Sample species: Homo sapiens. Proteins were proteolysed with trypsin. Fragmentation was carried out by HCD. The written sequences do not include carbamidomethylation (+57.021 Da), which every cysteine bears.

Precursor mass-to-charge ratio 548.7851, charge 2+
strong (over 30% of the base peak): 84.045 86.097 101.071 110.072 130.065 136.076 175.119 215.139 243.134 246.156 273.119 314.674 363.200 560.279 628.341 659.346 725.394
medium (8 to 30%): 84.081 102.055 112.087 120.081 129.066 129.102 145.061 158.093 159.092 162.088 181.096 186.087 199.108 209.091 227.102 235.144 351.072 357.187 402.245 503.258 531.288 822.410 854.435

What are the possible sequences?
LEEPPELNR
Chance of being right: 0.99

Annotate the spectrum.
84.045 [immonium E-H2O]; 86.097 [immonium L/I]; 102.055 [immonium E]; 112.087 [immonium R-NH3]; 158.093 [y(1)-NH3]; 175.119 [y(1)]; 199.108 [int. EP-CO]; 209.091 [int. EP-H2O]; 215.139 [a(2)]; 227.102 [int. EP]; 243.134 [b(2)]; 314.674 [y(5)++]; 363.200 [y(6)++]; 402.245 [y(3)]; 531.288 [y(4)]; 628.341 [y(5)]; 725.394 [y(6)]; 854.435 [y(7)]

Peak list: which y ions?
y1, y3, y4, y5, y6 and y7.